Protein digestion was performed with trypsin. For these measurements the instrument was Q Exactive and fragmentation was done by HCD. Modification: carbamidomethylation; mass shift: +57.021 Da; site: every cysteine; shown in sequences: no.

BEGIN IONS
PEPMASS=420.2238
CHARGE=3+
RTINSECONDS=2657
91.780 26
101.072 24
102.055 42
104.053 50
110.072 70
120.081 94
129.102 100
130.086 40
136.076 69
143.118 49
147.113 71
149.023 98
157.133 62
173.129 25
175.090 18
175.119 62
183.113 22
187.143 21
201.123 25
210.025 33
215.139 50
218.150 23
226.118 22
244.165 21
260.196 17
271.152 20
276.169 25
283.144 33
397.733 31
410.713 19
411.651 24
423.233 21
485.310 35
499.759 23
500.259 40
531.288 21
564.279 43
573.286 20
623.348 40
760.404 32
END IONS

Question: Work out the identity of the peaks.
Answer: y1 +R (175.119), y2 +T (276.169), y3 +F (423.233), y5 +SL (623.348), y6 +H (760.404), y9++ +EQQ (573.286), y8-H2O++ (499.759), y8-NH3++ (500.259), y9-H2O++ (564.279), a2 (215.139), imm Q (101.072), imm E (102.055), imm H (110.072), imm F (120.081)

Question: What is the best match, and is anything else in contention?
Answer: LEQQHSLFTR (99%)

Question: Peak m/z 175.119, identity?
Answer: The ion at m/z 175.119 is y1, corresponding to the last residue (R), charge 1+.

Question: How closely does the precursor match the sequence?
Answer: The calculated m/z comes out at 420.2228, for an error of +2.4 ppm.